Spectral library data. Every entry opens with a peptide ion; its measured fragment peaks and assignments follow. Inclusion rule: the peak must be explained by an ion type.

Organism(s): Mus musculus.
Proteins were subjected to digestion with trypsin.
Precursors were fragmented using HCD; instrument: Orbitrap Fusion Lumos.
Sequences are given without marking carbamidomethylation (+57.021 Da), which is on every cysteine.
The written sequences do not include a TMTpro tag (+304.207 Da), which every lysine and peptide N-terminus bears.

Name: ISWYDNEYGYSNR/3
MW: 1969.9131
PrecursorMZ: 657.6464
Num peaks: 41
102.055 33 imm E
136.076 999 imm Y
158.093 42 y1-NH3
159.092 206 imm W
175.119 169 y1
193.097 40 YG-CO internal
202.083 35 SN internal
221.092 40 YG internal
226.083 56 NE-H2O internal
230.077 58 DN internal
244.093 61 NE internal
272.136 58 y2-NH3
279.098 95 YD internal
289.163 36 y2
305.215 105 tag ion
359.119 36 DNE internal
359.168 60 y3-NH3
376.195 184 y3
390.304 107 a1
418.299 437 b1
487.321 123 b2-H2O
505.331 522 b2
539.258 179 y4
579.253 57 y5-NH3
596.280 925 y5
663.416 221 a3
673.400 223 b3-H2O
691.411 501 b3
742.319 47 y6-NH3
759.344 683 y6
826.481 58 a4
854.474 136 b4
870.373 81 y7-H2O
888.386 131 y7
969.502 271 b5
985.407 48 y8-NH3
1002.429 153 y8
1083.546 59 b6
1100.429 121 y9-NH3
1117.455 151 y9
1212.588 64 b7
Reliability: almost certain